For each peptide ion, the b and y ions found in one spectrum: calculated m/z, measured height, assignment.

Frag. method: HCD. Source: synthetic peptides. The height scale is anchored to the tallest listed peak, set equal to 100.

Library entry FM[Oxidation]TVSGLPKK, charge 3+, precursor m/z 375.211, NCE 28
147.113 10 y1
186.634 21 y3++
243.176 2 y4++
271.687 1 y5++
275.208 13 y2
295.111 13 b2
315.203 6 y6++
364.737 3 y7++
372.261 100 y3
396.159 8 b3
415.261 4 y8++
485.345 4 y4
488.778 6 y9++
495.227 4 b4
542.366 14 y5
582.259 1 b5
629.398 57 y6
639.281 5 b6
728.466 9 y7
829.514 2 y8

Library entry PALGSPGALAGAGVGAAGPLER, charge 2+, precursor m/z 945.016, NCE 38
169.097 94 b2
175.119 31 y1
282.181 23 b3
304.162 4 y2
339.203 35 b4
426.235 17 b5
514.298 12 y4
571.320 19 y5
580.309 3 b7
642.357 14 y6
651.346 4 b8
713.394 8 y7
732.402 4 y17++
764.430 2 b9
770.416 33 y8
804.429 3 y19++
835.467 2 b10
869.484 10 y9
926.505 36 y10
997.543 19 y11
1054.564 62 y12
1125.601 68 y13
1238.685 31 y14
1309.722 14 y15
1366.744 21 y16
1463.797 100 y17
1550.828 11 y18
1607.850 24 y19
1720.934 5 y20

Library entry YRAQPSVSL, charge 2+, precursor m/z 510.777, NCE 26
132.102 19 y1
219.134 82 y2
308.664 1 b5++
318.202 4 y3
320.172 2 b2
352.180 10 b6++
391.209 1 b3
401.714 10 b7++
405.234 1 y4
445.230 23 b8++
502.287 17 y5
519.267 31 b4
616.320 1 b5
703.352 22 b6
802.421 100 b7
889.453 25 b8

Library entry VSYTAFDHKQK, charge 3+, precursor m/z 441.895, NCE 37
147.113 35 y1
187.108 52 b2
270.666 16 y4++
275.171 42 y2
328.180 6 y5++
401.714 26 y6++
403.266 63 y3
437.233 30 y7++
487.756 30 y8++
540.325 100 y4
569.288 5 y9++
612.804 4 y10++
655.352 44 y5
802.421 57 y6
873.458 52 y7
974.505 52 y8

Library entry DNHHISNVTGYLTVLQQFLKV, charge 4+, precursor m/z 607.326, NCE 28
118.086 37 y1
246.181 47 y2
484.900 26 b13+++
506.334 18 y4
538.249 22 b10++
619.781 100 b11++
634.392 36 y5
676.323 60 b12++
726.847 76 b13++
762.451 26 y6
776.381 28 b14++
875.535 67 y7
896.952 19 b16++
960.982 23 b17++

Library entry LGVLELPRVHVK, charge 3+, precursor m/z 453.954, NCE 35
147.113 37 y1
171.113 31 b2
246.181 30 y2
270.181 31 b3
368.235 12 y6++
383.240 7 y3
424.777 26 y7++
482.309 3 y4
489.298 32 y8++
512.308 3 b5
545.840 100 y9++
595.374 31 y10++
607.374 4 b11++
623.885 98 y11++
638.410 3 y5
735.462 73 y6
848.547 27 y7
977.589 33 y8
1090.673 12 y9

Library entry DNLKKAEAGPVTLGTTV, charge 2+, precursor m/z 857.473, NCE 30
118.086 3 y1
219.134 61 y2
230.077 100 b2
320.182 11 y3
343.161 36 b3
377.203 8 y4
464.248 2 b9++
471.256 7 b4
490.287 21 y5
512.775 6 b10++
562.309 20 b11++
591.335 24 y6
599.351 23 b5
612.833 38 b12++
669.375 31 b13++
670.388 23 b6
686.396 4 y14++
697.886 19 b14++
742.938 4 y15++
748.409 14 b15++
787.456 7 y8
798.933 13 b16++
799.431 33 b7
799.959 5 y16++
844.477 9 y9
870.468 30 b8
915.515 5 y10
927.489 24 b9
1024.542 3 b10
1115.594 1 y12
1123.611 40 b11
1224.658 19 b12
1243.689 5 y13
1337.742 8 b13
1394.764 2 b14

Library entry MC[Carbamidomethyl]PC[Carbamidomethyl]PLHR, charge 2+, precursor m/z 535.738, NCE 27
175.119 3 y1
292.078 30 b2
312.178 1 y2
341.676 2 y5++
390.203 45 y6++
470.218 15 y7++
522.315 16 y4
682.345 4 y5
779.398 100 y6
939.429 3 y7

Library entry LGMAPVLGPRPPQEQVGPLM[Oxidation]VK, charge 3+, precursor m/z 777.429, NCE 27
147.113 8 y1
171.113 13 b2
246.181 3 y2
302.153 33 b3
373.190 30 b4
569.312 6 b6
603.353 3 y5
660.375 9 y6
669.858 4 y12++
682.396 7 b7
796.435 28 y14++
824.946 63 y15++
881.488 36 y16++
931.022 48 y17++
979.548 100 y18++
1015.067 10 y19++
1080.587 7 y20++
1109.098 15 y21++

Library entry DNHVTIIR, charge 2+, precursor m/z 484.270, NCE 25
175.119 13 y1
230.077 5 b2
288.203 4 y2
367.136 46 b3
369.735 100 y6++
401.287 6 y3
426.756 38 y7++
466.204 20 b4
502.335 73 y4
567.252 4 b5
601.403 62 y5
680.336 4 b6
738.462 16 y6
793.420 4 b7

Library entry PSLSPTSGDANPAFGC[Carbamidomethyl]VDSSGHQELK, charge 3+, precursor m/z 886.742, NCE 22
147.113 2 y1
185.092 3 b2
260.197 4 y2
298.176 8 b3
385.208 28 b4
443.225 9 y8++
517.298 3 y4
658.799 4 y12++
732.333 5 y13++
816.378 17 y15++
873.399 7 y16++
994.942 10 y19++
1000.469 14 y9
1027.469 10 b11
1088.982 3 y21++
1135.493 5 b23++
1137.508 100 y22++
1181.024 31 y23++
1195.559 7 b13
1200.014 11 b24++
1237.566 5 y24++
1256.556 4 b25++
1316.590 13 y12

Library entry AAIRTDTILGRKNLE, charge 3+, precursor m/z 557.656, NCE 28
143.081 13 b2
148.060 46 y1
256.166 1 b3
261.145 25 y2
314.674 6 b6++
330.195 1 y5++
358.706 15 y6++
365.198 31 b7++
375.187 3 y3
412.267 3 b4
415.248 64 y7++
421.740 11 b8++
471.790 15 y8++
478.282 8 b9++
513.314 5 b5
522.314 85 y9++
579.828 2 y10++
584.844 10 b11++
628.341 53 b6
630.351 8 y11++
648.891 28 b12++
659.383 4 y5
705.912 42 b13++
708.402 3 y12++
716.405 71 y6
729.389 100 b7
762.454 31 b14++
764.944 14 y13++
829.489 63 y7
842.473 67 b8
942.573 3 y8
955.557 4 b9

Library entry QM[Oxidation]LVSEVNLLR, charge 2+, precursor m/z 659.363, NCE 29
175.119 11 y1
276.101 11 b2
288.203 7 y2
389.185 5 b3
401.287 2 y3
488.254 2 b4
515.330 9 y4
595.334 1 y10++
614.398 15 y5
743.441 19 y6
830.473 100 y7
929.541 40 y8
1042.625 42 y9

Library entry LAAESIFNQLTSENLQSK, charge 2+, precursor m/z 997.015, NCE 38
147.113 38 y1
185.128 100 b2
234.145 67 y2
256.166 43 b3
362.203 21 y3
385.208 12 b4
472.240 20 b5
475.287 19 y4
589.330 33 y5
718.373 14 y6
805.405 35 y7
906.453 56 y8
1019.537 19 y9